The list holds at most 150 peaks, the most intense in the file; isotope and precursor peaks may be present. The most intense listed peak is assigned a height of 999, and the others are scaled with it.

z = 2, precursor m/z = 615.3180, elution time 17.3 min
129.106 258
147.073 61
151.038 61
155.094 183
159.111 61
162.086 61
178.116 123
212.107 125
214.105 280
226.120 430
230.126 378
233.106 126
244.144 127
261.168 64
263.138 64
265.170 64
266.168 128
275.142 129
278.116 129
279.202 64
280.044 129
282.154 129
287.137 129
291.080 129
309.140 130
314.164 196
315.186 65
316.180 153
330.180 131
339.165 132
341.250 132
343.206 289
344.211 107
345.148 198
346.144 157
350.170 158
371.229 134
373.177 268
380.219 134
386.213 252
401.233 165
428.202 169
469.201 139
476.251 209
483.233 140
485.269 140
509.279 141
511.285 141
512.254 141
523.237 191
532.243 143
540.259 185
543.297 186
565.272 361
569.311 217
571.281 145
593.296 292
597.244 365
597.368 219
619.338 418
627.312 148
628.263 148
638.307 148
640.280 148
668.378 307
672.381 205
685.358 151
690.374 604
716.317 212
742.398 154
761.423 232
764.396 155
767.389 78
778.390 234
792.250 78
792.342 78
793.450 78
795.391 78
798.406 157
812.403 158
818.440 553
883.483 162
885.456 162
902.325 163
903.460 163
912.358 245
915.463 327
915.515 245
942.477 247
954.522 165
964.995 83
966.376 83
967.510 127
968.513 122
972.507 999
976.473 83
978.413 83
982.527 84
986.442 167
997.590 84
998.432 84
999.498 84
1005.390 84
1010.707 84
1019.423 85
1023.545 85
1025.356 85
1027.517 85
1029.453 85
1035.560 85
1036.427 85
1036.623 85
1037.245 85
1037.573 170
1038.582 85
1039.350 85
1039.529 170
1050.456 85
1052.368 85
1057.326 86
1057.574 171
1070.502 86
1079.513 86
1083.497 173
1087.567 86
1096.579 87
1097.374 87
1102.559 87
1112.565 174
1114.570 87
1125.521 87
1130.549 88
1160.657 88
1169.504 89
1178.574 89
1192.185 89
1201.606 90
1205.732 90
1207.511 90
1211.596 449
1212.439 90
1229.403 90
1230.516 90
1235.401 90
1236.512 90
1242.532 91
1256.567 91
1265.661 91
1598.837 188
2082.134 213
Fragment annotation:
ion	m/z
y7	619.338
y8	690.374
y9	761.423
y10	818.440
y11	915.515
y12	972.507
b5	469.201
b6	540.259
b11	982.527
b12	1039.529
y5-H2O	386.213
y8-H2O	672.381
y12-H2O	954.522
y13-NH3 2+	571.281
b7-H2O	593.296
b11-NH3 2+	483.233
a2	230.126
a6	512.254
internal PGA	226.120
Candidate peptides: {"AWGPGAAKSGVGTA": 0.99}
Precursor mass error: +1.1 ppm; Share of listed intensity explained: 25%; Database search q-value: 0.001; Protein match: Transferrin receptor protein 1 (TFRC, P02786); Location: 411-424; Taxon: Homo sapiens; Measured neutral mass: 1228.621 Da

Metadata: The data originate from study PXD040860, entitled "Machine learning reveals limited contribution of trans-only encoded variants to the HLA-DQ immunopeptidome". Sampled organism(s): Homo sapiens. Conditions of this sample: run type: fraction series; strain: IHW09043; material: HLA-homozygous B lymphoblastoid cells; medium: RPMI with 15% fetal bovine serum and sodium pyruvate; extract: HLA-DQ-bound peptides (SPVL3 antibody affinity eluate); fraction: RP-HPLC fraction 17. Protease digestion: not performed. Recorded on TripleTOF 5600.